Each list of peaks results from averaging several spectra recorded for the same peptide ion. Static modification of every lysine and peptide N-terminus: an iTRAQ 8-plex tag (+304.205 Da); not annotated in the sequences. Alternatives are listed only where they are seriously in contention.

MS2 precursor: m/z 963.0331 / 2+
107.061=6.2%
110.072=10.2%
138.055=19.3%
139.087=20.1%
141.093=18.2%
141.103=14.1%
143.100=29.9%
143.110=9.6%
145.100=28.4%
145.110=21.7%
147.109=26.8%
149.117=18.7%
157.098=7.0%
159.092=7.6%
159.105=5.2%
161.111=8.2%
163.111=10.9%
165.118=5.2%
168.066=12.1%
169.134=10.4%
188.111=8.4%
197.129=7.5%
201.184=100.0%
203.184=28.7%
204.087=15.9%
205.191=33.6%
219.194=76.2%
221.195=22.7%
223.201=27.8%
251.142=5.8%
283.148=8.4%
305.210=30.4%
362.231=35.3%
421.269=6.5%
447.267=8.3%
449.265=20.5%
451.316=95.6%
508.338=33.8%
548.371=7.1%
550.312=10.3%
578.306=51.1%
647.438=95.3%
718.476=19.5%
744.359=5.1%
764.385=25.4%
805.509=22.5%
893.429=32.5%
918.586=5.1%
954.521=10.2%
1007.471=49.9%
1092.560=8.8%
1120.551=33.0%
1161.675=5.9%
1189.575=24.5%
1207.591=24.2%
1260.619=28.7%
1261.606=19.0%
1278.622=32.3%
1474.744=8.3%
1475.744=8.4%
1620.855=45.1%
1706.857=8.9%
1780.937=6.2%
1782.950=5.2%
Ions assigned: 451.316 = y1+ +K, 647.438 = y3+ +PV, 718.476 = y4+ +A, 805.509 = y5+ +S, 918.586 = y6+ +L, 1161.675 = y8+ +EN, 362.231 = b1+ +G, 449.265 = b2+ +S, 578.306 = b3+ +E, 764.385 = b4+ +W, 893.429 = b5+ +E, 1007.471 = b6+ +N, 1120.551 = b7+ +L, 1207.591 = b8+ +S, 1278.622 = b9+ +A, 1474.744 = b11+ +PV, 1189.575 = b8-H2O+, 1260.619 = b9-H2O+, 1261.606 = b9-NH3+, 421.269 = a2+, 550.312 = a3+, 1092.560 = a7+, 954.521 = parent-NH3++, 169.134 = PV-CO internal, 197.129 = PV internal, 159.092 = imm W, 305.210 = intact tag, 1475.744 = b11+ 13C
Best candidate: GSEWENLSAPVK
Confidence: almost certain
Alternative assignments: none close
Modified residues: only the fixed ones; Stretches of unproven order: P10-V11

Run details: Species of origin: Escherichia coli. The technique used to fragment the peptides was HCD.